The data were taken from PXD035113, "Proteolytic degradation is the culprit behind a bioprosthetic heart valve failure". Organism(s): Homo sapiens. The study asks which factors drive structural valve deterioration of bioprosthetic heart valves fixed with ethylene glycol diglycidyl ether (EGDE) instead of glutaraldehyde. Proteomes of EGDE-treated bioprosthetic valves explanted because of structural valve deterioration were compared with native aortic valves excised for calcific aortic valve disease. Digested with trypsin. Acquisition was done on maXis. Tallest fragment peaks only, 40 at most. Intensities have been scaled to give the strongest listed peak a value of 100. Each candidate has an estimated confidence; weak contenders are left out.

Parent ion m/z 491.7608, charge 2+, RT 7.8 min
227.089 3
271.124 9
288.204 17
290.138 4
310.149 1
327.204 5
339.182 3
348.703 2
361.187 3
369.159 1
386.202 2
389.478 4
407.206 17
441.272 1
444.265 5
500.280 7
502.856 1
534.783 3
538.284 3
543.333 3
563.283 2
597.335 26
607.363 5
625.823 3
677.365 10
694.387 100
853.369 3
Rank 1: C(cam)KPPPDIR 0.99
Modifications: carbamidomethylation on C1
Theoretical neutral mass: 981.5066 Da
Share of listed intensity explained: 72%
Backbone bonds with an ion: 4 of 7
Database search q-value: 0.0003
Assignments: 694.387 [y6], 597.335 [y5], 288.204 [y2], 677.365 [y6-NH3], 271.124 [b2-H2O], 500.280 [y4], 339.182 [y6-NH3++], 386.202 [y3-NH3], 369.159 [b3-NH3]